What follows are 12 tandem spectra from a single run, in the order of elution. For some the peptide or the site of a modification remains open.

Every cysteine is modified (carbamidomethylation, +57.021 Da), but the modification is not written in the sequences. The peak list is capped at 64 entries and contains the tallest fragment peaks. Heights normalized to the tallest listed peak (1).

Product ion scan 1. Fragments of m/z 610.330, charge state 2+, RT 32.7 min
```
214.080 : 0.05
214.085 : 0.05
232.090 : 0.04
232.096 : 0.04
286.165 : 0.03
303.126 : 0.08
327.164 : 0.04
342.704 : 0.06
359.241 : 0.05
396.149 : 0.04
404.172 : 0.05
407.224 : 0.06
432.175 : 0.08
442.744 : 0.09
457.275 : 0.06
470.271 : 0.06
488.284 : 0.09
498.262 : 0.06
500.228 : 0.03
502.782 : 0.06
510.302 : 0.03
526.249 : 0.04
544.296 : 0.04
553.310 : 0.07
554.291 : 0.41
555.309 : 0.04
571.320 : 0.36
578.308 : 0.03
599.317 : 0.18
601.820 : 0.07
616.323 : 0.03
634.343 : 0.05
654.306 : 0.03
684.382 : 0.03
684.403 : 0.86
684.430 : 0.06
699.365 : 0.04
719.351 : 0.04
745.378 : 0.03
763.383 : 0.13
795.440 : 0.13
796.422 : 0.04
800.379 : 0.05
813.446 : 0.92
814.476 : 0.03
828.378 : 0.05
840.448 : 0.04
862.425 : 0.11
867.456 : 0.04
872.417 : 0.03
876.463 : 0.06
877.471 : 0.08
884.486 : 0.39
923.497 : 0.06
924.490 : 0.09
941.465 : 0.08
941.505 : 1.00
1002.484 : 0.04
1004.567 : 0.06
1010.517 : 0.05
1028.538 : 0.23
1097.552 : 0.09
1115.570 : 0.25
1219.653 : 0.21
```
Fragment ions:
634.343  y_6
763.383  y_7
876.463  y_8
1004.567  y_9
502.782  y_9^2+
457.275  b_4
616.323  y_6-H2O
745.378  y_7-H2O
327.164  b_3-NH3
872.417  b_8-NH3
601.820  precursor-NH3^2+
1219.653  precursor
Sequence: SQKLETSDALK 90%

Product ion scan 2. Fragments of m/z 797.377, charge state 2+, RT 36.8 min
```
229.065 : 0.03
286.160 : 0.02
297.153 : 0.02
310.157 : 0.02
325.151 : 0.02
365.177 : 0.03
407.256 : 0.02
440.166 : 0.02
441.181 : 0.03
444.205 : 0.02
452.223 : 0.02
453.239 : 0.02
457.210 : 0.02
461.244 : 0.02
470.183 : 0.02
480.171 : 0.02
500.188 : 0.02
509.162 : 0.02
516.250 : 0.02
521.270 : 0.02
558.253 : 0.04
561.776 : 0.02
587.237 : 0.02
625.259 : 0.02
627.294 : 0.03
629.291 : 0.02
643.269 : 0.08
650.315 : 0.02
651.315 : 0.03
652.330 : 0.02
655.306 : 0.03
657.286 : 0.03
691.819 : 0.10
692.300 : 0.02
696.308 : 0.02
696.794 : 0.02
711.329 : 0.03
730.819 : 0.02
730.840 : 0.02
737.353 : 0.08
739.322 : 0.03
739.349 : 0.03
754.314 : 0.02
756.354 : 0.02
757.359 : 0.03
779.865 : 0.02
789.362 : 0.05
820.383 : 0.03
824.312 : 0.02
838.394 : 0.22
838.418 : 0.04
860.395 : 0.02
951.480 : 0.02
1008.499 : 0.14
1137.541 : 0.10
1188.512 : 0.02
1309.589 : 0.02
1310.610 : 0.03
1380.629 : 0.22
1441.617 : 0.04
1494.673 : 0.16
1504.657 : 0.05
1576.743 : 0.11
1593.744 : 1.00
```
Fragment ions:
521.270  y_4
650.315  y_5
737.353  y_6
838.394  y_7
951.480  y_8
1008.499  y_9
1137.541  y_10
1309.589  y_12
655.306  y_12^2+
1380.629  y_13
1494.673  y_14
457.210  b_5
643.269  b_7
756.354  b_8
1188.512  b_12
820.383  y_7-H2O
325.151  b_4-NH3
625.259  b_7-H2O
739.322  b_8-NH3
1593.744  precursor
Sequence: VNAGDEGITSEDMKK 99%

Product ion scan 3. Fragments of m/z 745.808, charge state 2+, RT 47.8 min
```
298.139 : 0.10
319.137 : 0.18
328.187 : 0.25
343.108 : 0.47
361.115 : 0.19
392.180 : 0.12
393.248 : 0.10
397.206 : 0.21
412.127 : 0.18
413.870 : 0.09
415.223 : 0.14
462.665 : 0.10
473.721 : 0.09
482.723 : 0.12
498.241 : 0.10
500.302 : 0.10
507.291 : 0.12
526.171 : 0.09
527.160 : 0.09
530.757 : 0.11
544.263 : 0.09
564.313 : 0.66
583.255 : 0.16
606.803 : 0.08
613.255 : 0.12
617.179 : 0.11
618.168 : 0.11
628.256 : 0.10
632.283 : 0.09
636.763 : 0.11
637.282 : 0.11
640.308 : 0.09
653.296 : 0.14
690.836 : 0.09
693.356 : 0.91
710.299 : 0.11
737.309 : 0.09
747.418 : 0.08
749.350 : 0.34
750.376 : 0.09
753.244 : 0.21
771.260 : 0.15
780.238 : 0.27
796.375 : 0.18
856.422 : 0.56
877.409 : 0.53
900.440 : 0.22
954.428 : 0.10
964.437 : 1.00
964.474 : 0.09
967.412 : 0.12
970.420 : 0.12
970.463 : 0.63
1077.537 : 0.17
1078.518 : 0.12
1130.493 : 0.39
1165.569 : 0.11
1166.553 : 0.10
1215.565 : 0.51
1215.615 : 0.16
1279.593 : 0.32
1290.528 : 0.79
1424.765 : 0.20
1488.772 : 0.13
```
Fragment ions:
393.248  y_3
507.291  y_4
564.313  y_5
693.356  y_6
856.422  y_7
970.463  y_8
1130.493  y_9
1290.528  y_10
361.115  b_3
636.763  y_10-H2O^2+
343.108  b_3-H2O
617.179  b_5-H2O
618.168  b_5-NH3
780.238  b_6-H2O
319.137  int(GNF)
Sequence: EACCNYEGNFVK 99%

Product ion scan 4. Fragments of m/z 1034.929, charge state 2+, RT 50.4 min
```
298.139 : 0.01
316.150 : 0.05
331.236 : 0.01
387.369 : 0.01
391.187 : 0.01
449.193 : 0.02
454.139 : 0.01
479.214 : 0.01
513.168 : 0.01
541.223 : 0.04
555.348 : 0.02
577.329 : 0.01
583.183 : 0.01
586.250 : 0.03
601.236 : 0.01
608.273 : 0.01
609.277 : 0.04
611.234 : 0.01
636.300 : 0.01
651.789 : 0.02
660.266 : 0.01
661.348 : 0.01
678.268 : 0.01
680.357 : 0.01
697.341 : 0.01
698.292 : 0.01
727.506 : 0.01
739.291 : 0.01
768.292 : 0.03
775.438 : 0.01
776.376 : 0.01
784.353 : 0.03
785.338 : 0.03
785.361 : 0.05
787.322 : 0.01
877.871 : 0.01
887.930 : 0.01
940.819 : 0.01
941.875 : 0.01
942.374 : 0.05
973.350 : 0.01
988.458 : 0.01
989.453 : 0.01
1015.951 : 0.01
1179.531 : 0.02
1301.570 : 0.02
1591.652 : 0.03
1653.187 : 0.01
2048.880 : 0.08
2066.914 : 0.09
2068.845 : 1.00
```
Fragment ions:
449.193  y_3
586.250  y_4
784.353  y_6
988.458  y_8
1301.570  y_11
941.875  y_15^2+
316.150  b_3
479.214  b_4
768.292  b_6
787.322  y_13-NH3^2+
298.139  b_3-H2O
2068.845  precursor
989.453  y_8 13C
Sequence: SVEYECPESGFPTHCNR 90%

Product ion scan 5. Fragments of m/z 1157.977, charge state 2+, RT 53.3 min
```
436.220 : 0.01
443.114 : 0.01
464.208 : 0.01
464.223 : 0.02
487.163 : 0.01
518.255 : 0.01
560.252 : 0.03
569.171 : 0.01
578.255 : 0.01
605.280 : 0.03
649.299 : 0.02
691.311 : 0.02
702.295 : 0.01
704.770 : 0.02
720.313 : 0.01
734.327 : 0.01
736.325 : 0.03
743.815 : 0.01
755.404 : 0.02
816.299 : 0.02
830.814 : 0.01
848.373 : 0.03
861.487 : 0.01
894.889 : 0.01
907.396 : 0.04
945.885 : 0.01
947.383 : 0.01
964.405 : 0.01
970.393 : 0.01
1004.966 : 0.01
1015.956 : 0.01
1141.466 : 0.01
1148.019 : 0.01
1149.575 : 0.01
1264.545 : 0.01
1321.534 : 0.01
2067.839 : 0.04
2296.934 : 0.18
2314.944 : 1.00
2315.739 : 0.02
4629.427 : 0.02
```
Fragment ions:
518.255  y_4
605.280  y_5
734.327  y_6
848.373  y_7
1321.534  y_11
464.208  b_4
578.255  b_5
649.299  b_6
736.325  b_7
907.396  b_9
560.252  b_5-H2O
436.220  a_4
2314.944  precursor
Sequence: FTQSNASGNSGWDDNESDIDR 90%

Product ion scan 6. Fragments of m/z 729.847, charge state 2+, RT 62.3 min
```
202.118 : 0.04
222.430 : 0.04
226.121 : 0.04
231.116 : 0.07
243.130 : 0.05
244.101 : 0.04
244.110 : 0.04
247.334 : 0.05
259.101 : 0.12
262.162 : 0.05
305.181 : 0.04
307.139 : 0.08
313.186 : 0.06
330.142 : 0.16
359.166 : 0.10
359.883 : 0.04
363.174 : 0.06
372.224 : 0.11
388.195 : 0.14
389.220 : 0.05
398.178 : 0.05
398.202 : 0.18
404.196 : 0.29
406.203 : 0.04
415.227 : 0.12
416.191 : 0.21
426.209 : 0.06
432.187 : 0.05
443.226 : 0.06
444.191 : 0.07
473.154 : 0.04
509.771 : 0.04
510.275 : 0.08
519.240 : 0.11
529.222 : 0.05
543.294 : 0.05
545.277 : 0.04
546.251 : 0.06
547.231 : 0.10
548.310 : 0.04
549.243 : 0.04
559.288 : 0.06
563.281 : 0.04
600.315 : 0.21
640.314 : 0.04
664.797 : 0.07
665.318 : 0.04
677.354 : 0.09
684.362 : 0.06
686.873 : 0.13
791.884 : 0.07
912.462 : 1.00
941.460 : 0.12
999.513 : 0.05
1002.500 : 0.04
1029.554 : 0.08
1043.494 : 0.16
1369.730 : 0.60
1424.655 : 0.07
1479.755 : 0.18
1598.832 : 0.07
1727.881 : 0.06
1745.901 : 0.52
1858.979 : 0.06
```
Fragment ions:
307.139  y_2
404.196  y_3
600.315  y_5
912.462  y_8
1043.494  y_9
416.191  b_4
547.231  b_5
398.178  b_4-H2O
529.222  b_5-H2O
202.118  a_3
388.195  a_4
519.240  a_5
444.191  int(MPNT)
Sequence: TAGWMPNTPVPCK 90%

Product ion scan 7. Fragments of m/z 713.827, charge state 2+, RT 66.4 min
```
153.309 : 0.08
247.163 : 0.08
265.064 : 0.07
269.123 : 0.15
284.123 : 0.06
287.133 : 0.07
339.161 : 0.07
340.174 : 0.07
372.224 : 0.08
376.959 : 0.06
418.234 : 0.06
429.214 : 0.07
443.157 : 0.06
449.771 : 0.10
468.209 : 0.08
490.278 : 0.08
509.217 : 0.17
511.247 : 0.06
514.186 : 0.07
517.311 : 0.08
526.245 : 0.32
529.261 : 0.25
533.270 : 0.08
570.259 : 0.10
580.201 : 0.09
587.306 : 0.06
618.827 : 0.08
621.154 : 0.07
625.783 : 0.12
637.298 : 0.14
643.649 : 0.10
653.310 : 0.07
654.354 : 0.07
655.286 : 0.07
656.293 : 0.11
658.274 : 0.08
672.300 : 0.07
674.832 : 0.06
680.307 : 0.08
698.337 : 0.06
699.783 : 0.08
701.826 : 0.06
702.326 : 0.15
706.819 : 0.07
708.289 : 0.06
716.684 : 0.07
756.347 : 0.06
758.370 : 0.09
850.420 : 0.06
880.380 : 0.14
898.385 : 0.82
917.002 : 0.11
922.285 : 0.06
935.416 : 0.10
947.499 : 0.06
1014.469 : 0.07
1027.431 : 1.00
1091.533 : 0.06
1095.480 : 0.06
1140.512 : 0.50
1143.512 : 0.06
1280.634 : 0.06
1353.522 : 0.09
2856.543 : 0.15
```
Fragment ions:
526.245  y_4
655.286  y_5
898.385  y_7
1027.431  y_8
1140.512  y_9
287.133  b_3
529.261  b_5
509.217  y_4-NH3
880.380  y_7-H2O
625.783  y_10-H2O^2+
269.123  b_3-H2O
511.247  b_5-H2O
429.214  int(LEW)
Sequence: GTQLEWGEYGMR 90%

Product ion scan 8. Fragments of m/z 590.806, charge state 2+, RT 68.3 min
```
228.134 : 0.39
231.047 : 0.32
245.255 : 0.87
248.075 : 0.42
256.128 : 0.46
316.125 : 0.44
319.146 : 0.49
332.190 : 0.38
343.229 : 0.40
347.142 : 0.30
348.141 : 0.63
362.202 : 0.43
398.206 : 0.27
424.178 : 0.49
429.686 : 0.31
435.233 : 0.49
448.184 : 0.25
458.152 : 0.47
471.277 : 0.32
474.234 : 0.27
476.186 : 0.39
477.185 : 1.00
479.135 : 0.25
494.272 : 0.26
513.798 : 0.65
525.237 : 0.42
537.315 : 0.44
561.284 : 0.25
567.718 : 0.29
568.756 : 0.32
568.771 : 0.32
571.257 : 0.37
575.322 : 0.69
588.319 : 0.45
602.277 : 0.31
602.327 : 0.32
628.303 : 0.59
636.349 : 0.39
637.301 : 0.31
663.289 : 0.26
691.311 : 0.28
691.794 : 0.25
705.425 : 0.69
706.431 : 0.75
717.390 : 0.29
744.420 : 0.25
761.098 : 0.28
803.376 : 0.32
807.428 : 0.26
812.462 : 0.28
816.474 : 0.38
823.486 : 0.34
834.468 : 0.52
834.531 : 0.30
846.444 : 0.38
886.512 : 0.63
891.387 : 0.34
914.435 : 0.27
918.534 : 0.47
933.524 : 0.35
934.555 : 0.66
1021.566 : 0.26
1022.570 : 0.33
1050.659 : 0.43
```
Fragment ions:
332.190  y_3
705.425  y_6
834.468  y_7
933.524  y_8
347.142  b_3
476.186  b_4
575.322  y_5-NH3
816.474  y_7-H2O
571.257  b_5-H2O
319.146  a_3
448.184  a_4
Sequence: CSVELFLNAK 90%

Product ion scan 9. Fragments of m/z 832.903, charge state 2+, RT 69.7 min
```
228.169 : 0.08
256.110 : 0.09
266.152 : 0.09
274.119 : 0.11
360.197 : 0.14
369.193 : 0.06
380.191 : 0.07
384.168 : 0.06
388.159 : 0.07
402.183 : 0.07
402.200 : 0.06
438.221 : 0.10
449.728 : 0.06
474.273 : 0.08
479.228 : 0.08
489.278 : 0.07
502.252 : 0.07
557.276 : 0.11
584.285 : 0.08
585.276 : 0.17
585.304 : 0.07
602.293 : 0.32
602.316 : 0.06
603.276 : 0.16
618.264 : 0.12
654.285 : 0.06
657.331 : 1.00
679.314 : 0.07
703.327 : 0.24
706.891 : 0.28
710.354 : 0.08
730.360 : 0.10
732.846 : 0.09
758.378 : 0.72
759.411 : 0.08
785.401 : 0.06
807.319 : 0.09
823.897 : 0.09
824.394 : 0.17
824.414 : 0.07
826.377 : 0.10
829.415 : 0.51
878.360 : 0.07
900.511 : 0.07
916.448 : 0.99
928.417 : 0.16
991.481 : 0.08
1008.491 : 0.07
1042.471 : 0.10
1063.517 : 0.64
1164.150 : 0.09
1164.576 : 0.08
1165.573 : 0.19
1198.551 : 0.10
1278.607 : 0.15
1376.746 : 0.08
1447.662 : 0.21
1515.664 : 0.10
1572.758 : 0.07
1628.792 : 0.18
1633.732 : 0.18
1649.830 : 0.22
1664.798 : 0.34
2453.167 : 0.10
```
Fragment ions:
360.197  y_3
657.331  y_6
758.378  y_7
829.415  y_8
916.448  y_9
1063.517  y_10
1278.607  y_12
732.846  y_13^2+
602.293  b_5
1447.662  y_13-NH3
369.193  b_3-H2O
584.285  b_5-H2O
823.897  precursor-H2O^2+
824.394  precursor-NH3^2+
1664.798  precursor
256.110  int(SW-H2O)
274.119  int(SW)
388.159  int(SWN)
Sequence: LSWNTFSATPAENAR 99%

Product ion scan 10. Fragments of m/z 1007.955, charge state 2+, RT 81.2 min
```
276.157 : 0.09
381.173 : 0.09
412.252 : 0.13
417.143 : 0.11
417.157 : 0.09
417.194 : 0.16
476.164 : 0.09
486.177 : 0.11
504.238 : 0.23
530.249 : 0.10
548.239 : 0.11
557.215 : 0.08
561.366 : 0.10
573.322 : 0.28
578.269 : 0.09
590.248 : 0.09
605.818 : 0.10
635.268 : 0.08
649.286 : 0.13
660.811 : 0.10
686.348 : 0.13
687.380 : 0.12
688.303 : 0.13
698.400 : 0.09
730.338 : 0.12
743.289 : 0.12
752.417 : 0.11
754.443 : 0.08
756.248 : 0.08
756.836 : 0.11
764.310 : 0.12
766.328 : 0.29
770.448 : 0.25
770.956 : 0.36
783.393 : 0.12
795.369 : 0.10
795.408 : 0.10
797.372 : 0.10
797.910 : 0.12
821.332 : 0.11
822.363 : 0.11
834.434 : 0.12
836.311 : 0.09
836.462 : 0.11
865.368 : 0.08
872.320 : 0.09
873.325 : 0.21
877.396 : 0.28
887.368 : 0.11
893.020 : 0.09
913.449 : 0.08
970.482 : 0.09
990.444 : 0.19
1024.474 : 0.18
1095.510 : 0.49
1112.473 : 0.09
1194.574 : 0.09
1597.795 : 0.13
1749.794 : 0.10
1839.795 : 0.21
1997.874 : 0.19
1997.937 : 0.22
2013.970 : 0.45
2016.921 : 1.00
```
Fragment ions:
649.286  y_7
764.310  y_8
877.396  y_9
1024.474  y_10
1095.510  y_11
1194.574  y_12
548.239  b_5
635.268  b_6
821.332  b_8
417.143  b_4-H2O
688.303  b_7-H2O
Sequence: MSSELSADVAFLDSGDSAGR 90%

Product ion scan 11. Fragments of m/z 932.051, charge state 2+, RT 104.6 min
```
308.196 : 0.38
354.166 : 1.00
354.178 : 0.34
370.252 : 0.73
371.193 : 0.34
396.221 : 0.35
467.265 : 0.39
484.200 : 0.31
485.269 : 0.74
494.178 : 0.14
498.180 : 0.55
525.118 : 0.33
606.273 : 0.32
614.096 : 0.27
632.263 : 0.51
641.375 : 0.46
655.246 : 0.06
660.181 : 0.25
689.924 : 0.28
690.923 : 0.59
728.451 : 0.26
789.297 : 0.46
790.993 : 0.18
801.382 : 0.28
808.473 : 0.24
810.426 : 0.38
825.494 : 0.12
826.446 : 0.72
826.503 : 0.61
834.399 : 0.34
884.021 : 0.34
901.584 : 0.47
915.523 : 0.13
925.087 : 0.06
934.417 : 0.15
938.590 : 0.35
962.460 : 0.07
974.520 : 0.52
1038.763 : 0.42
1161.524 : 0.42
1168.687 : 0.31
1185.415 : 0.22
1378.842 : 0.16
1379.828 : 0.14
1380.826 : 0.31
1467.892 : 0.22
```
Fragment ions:
728.451  y_6
825.494  y_7
938.590  y_8
1168.687  y_10
1378.842  y_12
689.924  y_12^2+
485.269  b_5
826.446  b_8
808.473  y_7-NH3
467.265  b_5-H2O
308.196  int(IPP)
Sequence: VINASPIMVIPPLVLMR 90%

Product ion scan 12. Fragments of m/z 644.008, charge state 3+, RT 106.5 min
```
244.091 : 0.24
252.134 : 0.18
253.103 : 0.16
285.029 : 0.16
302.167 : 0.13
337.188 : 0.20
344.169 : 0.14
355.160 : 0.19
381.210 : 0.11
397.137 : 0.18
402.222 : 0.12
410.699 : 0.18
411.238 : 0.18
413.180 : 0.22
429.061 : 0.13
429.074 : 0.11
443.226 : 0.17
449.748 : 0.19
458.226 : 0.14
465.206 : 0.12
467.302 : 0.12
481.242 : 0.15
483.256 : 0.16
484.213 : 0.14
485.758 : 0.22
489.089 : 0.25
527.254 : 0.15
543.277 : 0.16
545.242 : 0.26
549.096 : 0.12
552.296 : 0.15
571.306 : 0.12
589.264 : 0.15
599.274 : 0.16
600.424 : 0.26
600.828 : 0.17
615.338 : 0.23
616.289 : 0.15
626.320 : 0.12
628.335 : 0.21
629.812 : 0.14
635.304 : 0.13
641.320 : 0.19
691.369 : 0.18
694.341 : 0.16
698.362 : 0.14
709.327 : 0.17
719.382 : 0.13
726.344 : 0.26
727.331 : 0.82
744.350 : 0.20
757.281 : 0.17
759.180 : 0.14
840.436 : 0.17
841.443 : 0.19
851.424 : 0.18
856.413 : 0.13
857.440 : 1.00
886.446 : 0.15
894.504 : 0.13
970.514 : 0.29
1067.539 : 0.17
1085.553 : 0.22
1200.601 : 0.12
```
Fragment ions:
744.350  b_7
857.440  b_8
970.514  b_9
1085.553  b_10
458.226  y_5-NH3
616.289  y_7-NH3
483.256  b_5-H2O
726.344  b_7-H2O
727.331  b_7-NH3
1067.539  b_10-H2O
Sequence: QASITNELIDIVTGANSLA 60% / another sequence or form 40%

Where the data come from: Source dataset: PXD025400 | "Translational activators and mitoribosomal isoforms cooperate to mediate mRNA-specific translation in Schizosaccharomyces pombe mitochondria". The analysed material came from Schizosaccharomyces pombe 927. Anti-cMyc immunoprecipitation from mitochondria (Mg2+), short SDS-PAGE migration, Coomassie staining, in-gel trypsin digestion; nanoElute C18 Aurora column 100 min gradient, timsTOF Pro PASEF DDA, m/z 100-1700. Sample conditions: material: mitochondria; extract: anti-cMyc immunoprecipitate. Peptides were produced with trypsin as the protease. Analysis was carried out on timsTOF Pro.